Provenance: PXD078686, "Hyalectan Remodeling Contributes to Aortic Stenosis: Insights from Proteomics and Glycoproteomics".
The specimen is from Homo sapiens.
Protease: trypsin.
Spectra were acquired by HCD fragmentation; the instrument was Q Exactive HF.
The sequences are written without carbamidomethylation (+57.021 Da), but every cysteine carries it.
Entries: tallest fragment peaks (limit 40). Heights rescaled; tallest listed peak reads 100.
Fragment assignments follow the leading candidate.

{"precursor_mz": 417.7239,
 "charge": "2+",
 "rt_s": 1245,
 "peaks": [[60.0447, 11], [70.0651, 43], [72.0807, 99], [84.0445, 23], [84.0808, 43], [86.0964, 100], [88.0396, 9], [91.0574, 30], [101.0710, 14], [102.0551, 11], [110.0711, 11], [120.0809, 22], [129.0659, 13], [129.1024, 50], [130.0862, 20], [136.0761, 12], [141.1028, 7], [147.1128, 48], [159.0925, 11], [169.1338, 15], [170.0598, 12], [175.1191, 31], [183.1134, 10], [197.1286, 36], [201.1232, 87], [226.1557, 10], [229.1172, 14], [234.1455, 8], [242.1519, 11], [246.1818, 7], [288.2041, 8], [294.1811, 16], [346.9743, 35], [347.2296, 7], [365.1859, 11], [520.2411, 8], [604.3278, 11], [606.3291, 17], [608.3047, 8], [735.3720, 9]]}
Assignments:
mz,ion
60.0447,immonium S
72.0807,immonium V
84.0445,immonium E-H2O
84.0808,immonium K-NH3
86.0964,immonium L/I
101.0710,immonium Q
102.0551,immonium E
129.1024,y1-H2O
130.0862,y1-NH3
147.1128,y1
201.1232,a2
229.1172,b2
234.1455,y2
242.1519,int LQ
365.1859,y3
606.3291,y5
735.3720,y6
Putative IDs:
1. VELQMSK: near certain
Chemical formula: C35H63N9O12S | Monoisotopic mass: 833.4317 Da | Error: +1.9 ppm | Matched intensity: 61% | Bond coverage: 5 of 6 | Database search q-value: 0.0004 | Protein match: Plexin domain-containing protein 2 (PLXDC2, Q6UX71) | Position in protein: 307-313 | Species: Homo sapiens | Order not fixed by the main ion series: L3-Q4